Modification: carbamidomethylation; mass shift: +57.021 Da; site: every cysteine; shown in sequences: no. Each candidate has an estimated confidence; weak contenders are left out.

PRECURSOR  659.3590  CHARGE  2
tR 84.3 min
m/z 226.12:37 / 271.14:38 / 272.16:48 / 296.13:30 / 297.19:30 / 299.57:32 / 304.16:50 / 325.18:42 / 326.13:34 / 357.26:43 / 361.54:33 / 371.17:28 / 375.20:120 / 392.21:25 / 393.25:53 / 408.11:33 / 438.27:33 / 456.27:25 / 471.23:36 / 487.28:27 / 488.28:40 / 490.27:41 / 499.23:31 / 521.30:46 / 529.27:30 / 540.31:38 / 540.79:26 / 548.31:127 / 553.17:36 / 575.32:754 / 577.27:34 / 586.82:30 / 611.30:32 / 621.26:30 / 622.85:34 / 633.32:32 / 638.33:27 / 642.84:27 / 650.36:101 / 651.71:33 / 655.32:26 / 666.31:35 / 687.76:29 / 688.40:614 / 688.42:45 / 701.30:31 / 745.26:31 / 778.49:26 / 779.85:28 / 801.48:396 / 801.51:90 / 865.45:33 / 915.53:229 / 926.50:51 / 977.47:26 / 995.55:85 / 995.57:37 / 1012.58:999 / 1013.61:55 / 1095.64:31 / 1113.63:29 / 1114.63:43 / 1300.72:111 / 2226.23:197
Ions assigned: y2 +ER at 304.16, y3 +A at 375.20, y4 +L at 488.28, y5 +S at 575.32, y6 +L at 688.40, y7 +L at 801.48, y8 +N at 915.53, y9 +P at 1012.58, y10 +T at 1113.63, y9-NH3 at 995.55, y10-H2O^2 at 548.31, b5-H2O at 499.23, b9-NH3 at 926.50, prec-H2O^2 at 650.36, int. PNLL at 438.27
Proposed sequence: GFTPNLLSLAER
Confidence: 99%
Mods: none | Theoretical neutral mass: 1316.7089 Da | Precursor mass error: -4.1 ppm | Share of listed intensity explained: 65% | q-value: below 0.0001 | Taxon: Schizosaccharomyces pombe | Observed mass: 1316.703 Da

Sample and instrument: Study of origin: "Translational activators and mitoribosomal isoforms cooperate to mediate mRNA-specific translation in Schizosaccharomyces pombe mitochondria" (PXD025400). Organism of origin: Schizosaccharomyces pombe 927. Digest: trypsin. Recorded on timsTOF Pro.